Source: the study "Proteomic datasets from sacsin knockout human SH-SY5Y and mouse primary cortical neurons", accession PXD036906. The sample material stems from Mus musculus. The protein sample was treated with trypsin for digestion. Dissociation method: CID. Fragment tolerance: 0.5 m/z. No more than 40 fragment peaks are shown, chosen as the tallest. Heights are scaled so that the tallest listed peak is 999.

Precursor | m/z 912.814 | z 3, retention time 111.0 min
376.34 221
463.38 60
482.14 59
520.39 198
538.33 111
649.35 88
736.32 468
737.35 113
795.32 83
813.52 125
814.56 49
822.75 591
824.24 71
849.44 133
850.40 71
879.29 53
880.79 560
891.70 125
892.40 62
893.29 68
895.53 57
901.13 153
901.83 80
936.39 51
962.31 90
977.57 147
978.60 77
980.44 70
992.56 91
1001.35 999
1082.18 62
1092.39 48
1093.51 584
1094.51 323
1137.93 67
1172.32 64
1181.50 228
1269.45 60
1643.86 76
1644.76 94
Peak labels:
376.34 y1 +K[TMT6plex]
463.38 y2 +S
520.39 y3 +G
649.35 y4 +E
736.32 y5 +S
849.44 y6 +I
977.57 y7 +Q
1643.86 y13
822.75 y13++
879.29 y14++ +L
893.29 b6
980.44 b7 +S
1093.51 b8 +L
880.79 b14++
1001.35 b16++ +QI
1181.50 b20++
813.52 y13-H2O++
962.31 b7-H2O
737.35 y5 M+1
850.40 y6 M+1
978.60 y7 M+1
1094.51 b8 M+1
1644.76 y13 M+1
Candidate peptides:
- [TMT6plex]-MANFEASLPDINNLQISEGSK[TMT6plex]	0.99
Elemental formula: C113[13C]8H196N28[15N]2O39S | Calculated mass: 2735.4206 Da | Explained intensity: 81% | Backbone bonds with an ion: 10 of 20 | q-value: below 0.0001 | Source protein: Protein furry homolog (Fry, E9Q8I9) | Organism: Mus musculus | Order not shown by the fragments: M1-A6, P9-L14